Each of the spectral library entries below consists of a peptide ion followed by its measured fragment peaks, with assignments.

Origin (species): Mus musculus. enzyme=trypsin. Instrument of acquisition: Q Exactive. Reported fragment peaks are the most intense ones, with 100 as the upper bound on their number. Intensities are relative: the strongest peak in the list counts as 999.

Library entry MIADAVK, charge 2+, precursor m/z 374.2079
101.071	30	?
102.055	40	?
104.053	799	immonium M
110.072	50	?
115.087	30	?
120.081	130	?
129.102	200	y1-H2O
130.086	110	y1-NH3
133.061	40	?
136.076	80	?
141.102	50	?
143.118	40	?
147.113	290	y1
157.133	90	IA-CO internal
158.092	20	?
172.115	270	?
173.130	20	?
175.119	110	?
185.129	30	IA internal
185.165	40	?
187.071	40	AD internal
187.144	30	?
215.139	10	?
217.137	999	a2
246.181	110	y2
258.109	260	ADA internal
261.155	30	?
285.087	30	?
300.155	40	IAD internal
302.631	30	?
317.218	120	y3
321.154	30	?
329.182	80	?
343.198	10	?
350.206	60	?
357.176	70	ADAV internal
366.196	10	?
371.192	60	IADA internal
417.245	20	?
432.244	70	y4
442.267	10	?
447.230	30	?
503.282	609	y5
548.320	10	?
562.301	40	?
616.367	260	y6
626.351	20	?
652.255	10	?
P(correct): 0.99

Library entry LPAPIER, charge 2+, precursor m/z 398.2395
102.055	20	immonium E
114.128	10	?
120.081	40	?
126.055	10	?
129.102	20	?
136.076	30	?
141.102	440	PA-CO internal
143.118	10	?
147.113	30	?
165.055	20	?
169.097	559	PA internal
175.119	120	y1
182.082	40	?
183.149	200	a2
199.180	70	?
211.144	210	b2
227.175	20	?
233.165	10	?
254.150	50	?
257.653	519	y4^2+
282.181	60	b3
286.139	30	?
293.171	40	y5^2+
304.161	30	y2
324.190	10	?
341.698	729	y6^2+
354.222	30	?
417.244	50	y3
497.270	30	y4-NH3
514.298	999	y4
516.300	20	?
518.308	20	?
585.335	490	y5
682.388	380	y6
684.389	20	?
705.397	40	?
P(correct): 0.99

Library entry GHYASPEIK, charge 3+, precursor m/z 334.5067
100.113	80	?
101.072	200	?
102.056	70	immonium E
110.071	360	immonium H
115.087	200	?
120.081	220	?
127.087	80	?
128.107	60	?
129.102	929	y1-H2O
130.086	519	y1-NH3
136.076	789	immonium Y
143.118	150	?
147.113	799	y1
167.093	180	a2
169.134	70	?
170.064	80	?
173.128	669	?
175.119	240	?
175.145	80	?
178.061	90	?
183.113	70	?
186.136	140	?
187.144	509	?
195.088	999	b2
197.129	170	?
199.108	150	PE-CO internal
201.100	180	?
209.130	230	?
215.139	190	?
222.105	190	?
227.102	609	PE internal
235.610	370	?
243.650	649	y4^2+
260.197	559	y2
284.137	200	?
288.202	70	?
340.188	200	PEI internal
358.150	759	b3
370.209	90	?
371.230	410	y3-H2O
389.238	160	y3
400.162	270	?
426.245	260	?
429.189	529	b4
450.270	170	?
469.266	80	y4-NH3
486.293	549	y4
516.220	180	b5
585.334	160	?
P(correct): 0.99

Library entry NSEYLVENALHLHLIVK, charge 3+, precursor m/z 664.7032
143.118	450	?
147.112	420	y1
157.061	320	?
159.092	569	?
171.113	350	?
173.129	719	?
174.087	629	a2
175.119	190	?
177.102	190	?
183.055	400	?
184.072	190	b2-H2O
185.055	300	b2-NH3
185.165	210	?
187.144	430	?
202.082	899	b2
215.139	260	?
217.082	220	SE internal
221.128	250	?
246.182	519	y2
249.160	220	?
293.112	210	EY internal
313.114	300	b3-H2O
315.156	999	?
331.124	440	b3
344.119	210	?
359.266	250	y3
447.257	460	?
570.833	240	?
579.363	200	y10^2+
609.406	260	y5
629.306	350	?
643.880	460	y11^2+
645.439	230	?
672.904	509	?
680.402	190	?
687.415	200	?
693.418	989	y12^2+
707.878	280	?
713.855	200	?
729.448	200	?
744.435	310	?
749.959	729	y13^2+
808.411	190	b14-H2O^2+
831.490	649	y14^2+
859.555	400	y7
893.440	220	?
896.509	270	?
1157.720	260	y10
1286.750	250	y11
P(correct): 0.99